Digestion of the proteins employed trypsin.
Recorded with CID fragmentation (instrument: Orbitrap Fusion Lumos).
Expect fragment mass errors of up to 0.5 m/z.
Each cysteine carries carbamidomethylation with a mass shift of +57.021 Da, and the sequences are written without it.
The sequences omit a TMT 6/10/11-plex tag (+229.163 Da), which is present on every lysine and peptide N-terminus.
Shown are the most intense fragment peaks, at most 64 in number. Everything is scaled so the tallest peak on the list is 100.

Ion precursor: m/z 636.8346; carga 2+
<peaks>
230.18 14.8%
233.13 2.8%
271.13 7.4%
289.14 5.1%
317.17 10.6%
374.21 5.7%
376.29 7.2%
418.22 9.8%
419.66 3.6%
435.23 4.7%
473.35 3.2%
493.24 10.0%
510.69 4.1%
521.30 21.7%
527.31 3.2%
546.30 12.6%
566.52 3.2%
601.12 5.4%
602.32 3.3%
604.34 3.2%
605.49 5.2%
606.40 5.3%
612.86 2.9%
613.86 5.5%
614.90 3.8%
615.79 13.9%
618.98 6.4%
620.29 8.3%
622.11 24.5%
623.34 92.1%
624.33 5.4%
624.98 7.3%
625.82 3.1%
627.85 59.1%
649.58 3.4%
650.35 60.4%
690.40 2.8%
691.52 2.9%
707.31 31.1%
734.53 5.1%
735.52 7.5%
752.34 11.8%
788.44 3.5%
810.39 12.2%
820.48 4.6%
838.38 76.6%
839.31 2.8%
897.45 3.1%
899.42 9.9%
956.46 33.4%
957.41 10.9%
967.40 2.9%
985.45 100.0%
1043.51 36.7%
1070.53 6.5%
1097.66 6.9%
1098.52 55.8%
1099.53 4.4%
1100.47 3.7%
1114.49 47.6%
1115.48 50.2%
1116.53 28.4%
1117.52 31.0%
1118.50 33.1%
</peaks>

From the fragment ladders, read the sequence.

The precursor m/z of 636.8346 at charge 2+ translates to a neutral mass of 1271.655 Da.

Reading the y ions from the C-terminus, with water plus a proton (19.018) as the start:
y 435.23: +416.21 = an unassigned stretch
y 623.34: +188.11 = a gap that may be G + M, or S + T (this step gives no order)
y 752.34: +129.00 = E
y 899.42: +147.08 = F
y 956.46: +57.04 = G
Intact peptide (MH+) less the final y ion: 316.20 = S with the terminal +229.16

b ladder from the N-terminus, baseline proton = 1.007:
b1 317.17: +316.16 = S with the terminal +229.16
b2 374.21: +57.04 = G
b3 521.30: +147.09 = F
b4 650.35: +129.05 = E
b5 707.31: +56.96 = G
b6 838.38: +131.07 = M
b7 985.45: +147.07 = F
b8 1098.52: +113.07 = L/I
MH+ less water exceeds the last b ion by 156.13, corresponding to R

Peptide matched to the spectrum: SGFEGMFIR, computed mass 1271.654 Da. Note that the steps do not separate L from I.

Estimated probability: 99%
Matched peaks: y2-NH3 at 271.13; a1 at 289.14; b1 at 317.17; b2 at 374.21; y3-NH3 at 418.22; y3 at 435.23; a3 at 493.24; b3 at 521.30; y5 at 623.34; y5 M+1 at 624.33; precursor-H2O++ at 627.85; b4 at 650.35; b5 at 707.31; y6 at 752.34; a6 at 810.39; b6-H2O at 820.48; b6 at 838.38; b6 M+1 at 839.31; y7 at 899.42; y8 at 956.46; y8 M+1 at 957.41; b7-H2O at 967.40; b7 at 985.45; a8 at 1070.53; b8 at 1098.52; b8 M+1 at 1099.53